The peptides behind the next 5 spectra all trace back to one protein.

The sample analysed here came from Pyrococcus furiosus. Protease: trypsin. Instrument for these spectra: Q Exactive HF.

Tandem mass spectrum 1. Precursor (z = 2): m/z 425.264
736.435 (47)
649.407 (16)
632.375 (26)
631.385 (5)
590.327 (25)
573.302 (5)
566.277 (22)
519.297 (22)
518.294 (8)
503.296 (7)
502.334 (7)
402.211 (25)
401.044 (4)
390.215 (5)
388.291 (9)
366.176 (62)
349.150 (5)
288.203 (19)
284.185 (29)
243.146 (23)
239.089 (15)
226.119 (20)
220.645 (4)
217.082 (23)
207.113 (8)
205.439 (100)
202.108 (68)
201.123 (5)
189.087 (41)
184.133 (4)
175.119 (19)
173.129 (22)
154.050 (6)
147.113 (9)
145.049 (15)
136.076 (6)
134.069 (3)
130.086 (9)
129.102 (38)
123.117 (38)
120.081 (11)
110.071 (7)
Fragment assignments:
147.113	y1 +K
388.291	y3 +KI
502.334	y4 +N
649.407	y5 +F
736.435	y6 +S
201.123	b2 +IS
590.327	b5 +FNK
129.102	y1-H2O
130.086	y1-NH3
632.375	y5-NH3
573.302	b5-NH3
173.129	a2
349.150	internal-SFN
390.215	internal-FNK
503.296	internal-FNKI
120.081	Imm-F
Proposed peptides: {"ISFNKIK": 0.99}

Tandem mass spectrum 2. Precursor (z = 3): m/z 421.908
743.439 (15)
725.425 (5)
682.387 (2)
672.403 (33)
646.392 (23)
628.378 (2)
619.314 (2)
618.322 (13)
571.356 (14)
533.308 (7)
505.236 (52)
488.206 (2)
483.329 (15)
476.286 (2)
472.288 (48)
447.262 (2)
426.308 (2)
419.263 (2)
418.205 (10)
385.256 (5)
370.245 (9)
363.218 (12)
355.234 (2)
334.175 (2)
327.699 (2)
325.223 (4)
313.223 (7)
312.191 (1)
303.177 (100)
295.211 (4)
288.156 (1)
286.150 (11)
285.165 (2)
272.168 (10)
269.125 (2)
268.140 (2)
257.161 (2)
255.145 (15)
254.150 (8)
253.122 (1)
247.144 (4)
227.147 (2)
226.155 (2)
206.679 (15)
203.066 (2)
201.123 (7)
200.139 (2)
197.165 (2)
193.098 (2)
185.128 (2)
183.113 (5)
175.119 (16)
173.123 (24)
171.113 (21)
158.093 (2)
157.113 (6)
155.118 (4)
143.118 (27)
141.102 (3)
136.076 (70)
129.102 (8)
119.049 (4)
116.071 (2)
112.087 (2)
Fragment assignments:
175.119	y1 +R
303.177	y2 +Q
418.205	y3 +D
505.236	y4 +S
253.122	y4++
618.322	y5 +L
200.139	b2 +KA
313.223	b3 +I
157.113	b3++
426.308	b4 +L
483.329	b5 +G
646.392	b6 +Y
158.093	y1-NH3
285.165	y2-H2O
286.150	y2-NH3
488.206	y4-NH3
183.113	b2-NH3
295.211	b3-H2O
628.378	b6-H2O
143.118	internal-LG-CO
171.113	internal-LG
185.128	internal-AI
201.123	internal-LS
203.066	internal-SD
334.175	internal-LGY
355.234	internal-AILG
447.262	internal-ILGY
112.087	Imm-R-NH3
136.076	Imm-Y
Proposed peptides: {"KAILGYLSDQR": 0.99}

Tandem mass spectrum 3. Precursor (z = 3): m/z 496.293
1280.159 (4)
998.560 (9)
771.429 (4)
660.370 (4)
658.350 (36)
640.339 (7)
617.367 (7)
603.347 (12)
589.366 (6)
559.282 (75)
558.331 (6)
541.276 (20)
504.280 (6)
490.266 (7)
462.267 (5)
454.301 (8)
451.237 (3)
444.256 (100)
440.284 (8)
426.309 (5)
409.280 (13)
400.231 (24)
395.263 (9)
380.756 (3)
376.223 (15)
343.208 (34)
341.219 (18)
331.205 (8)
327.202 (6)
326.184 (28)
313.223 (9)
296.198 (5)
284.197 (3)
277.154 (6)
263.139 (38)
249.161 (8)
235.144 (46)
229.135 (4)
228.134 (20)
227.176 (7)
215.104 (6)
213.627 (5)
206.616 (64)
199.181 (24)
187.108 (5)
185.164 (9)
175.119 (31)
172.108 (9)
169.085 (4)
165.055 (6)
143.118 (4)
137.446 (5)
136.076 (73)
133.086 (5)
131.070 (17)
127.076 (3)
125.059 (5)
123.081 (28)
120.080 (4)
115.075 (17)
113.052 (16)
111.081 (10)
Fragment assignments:
175.119	y1 +R
343.208	y3 +PA
172.108	y3++
444.256	y4 +T
559.282	y5 +D
658.350	y6 +V
771.429	y7 +L
998.560	y10 +GGL
263.139	b2 +VY
376.223	b3 +L
603.347	b6 +LGG
326.184	y3-NH3
213.627	y4-H2O++
541.276	y5-H2O
640.339	y6-H2O
462.267	y9-H2O++
235.144	a2
187.108	internal-VD-CO
199.181	internal-LL-CO
215.104	internal-VD
227.176	internal-LL
228.134	internal-LGG
249.161	internal-YL-CO
277.154	internal-YL
284.197	internal-LLG
341.219	internal-LLGG
136.076	Imm-Y
Proposed peptides: {"VYLLGGLLVDTPAR": 0.99}

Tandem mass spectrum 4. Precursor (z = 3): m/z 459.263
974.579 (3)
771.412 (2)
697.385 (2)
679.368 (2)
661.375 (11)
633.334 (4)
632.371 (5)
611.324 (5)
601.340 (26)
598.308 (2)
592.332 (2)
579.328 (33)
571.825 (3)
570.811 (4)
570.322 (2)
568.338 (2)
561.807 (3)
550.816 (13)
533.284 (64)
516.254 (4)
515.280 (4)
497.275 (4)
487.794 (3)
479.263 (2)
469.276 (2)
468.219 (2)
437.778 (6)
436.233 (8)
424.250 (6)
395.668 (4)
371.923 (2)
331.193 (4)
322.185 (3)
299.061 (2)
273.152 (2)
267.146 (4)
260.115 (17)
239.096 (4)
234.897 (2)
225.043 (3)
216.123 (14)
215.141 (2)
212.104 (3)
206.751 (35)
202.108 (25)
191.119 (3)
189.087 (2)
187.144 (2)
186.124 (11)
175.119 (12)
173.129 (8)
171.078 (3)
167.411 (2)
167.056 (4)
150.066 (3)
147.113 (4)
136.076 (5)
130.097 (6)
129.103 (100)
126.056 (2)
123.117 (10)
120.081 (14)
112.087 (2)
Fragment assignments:
175.119	y1 +R
322.185	y2 +F
436.233	y3 +N
533.284	y4 +P
267.146	y4++
661.375	y5 +K
331.193	y5++
974.579	y8 +LTV
487.794	y8++
515.280	b5
516.254	y4-NH3
497.275	b5-H2O
697.385	b7-H2O
592.332	b11-H2O++
189.087	a2
112.087	Imm-R-NH3
120.081	Imm-F
Proposed peptides: {"ESGKLTVKPNFR": 0.99}

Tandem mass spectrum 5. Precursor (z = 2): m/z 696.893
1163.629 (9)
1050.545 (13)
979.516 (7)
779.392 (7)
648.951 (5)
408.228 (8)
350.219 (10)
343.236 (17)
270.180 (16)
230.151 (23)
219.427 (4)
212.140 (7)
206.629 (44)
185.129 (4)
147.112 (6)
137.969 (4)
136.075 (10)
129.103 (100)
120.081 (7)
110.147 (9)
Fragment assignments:
147.112	y1 +K
408.228	y3 +NF
779.392	y6 +LEE
979.516	y8 +SL
1050.545	y9 +A
1163.629	y10 +L
230.151	b2 +TK
343.236	b3 +L
129.103	y1-H2O
212.140	b2-H2O
120.081	Imm-F
Proposed peptides: {"TKLASLLEENFK": 0.99}

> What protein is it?
Uncharacterized protein (PFDSM3638_02810, A0A5C0XNQ3).

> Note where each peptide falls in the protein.
ISFNKIK (61-67), TKLASLLEENFK (106-117), VYLLGGLLVDTPAR (127-140), KAILGYLSDQR (158-168), ESGKLTVKPNFR (219-230).

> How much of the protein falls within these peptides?
The peptides cover 56 of the 300 residues, i.e. 19%.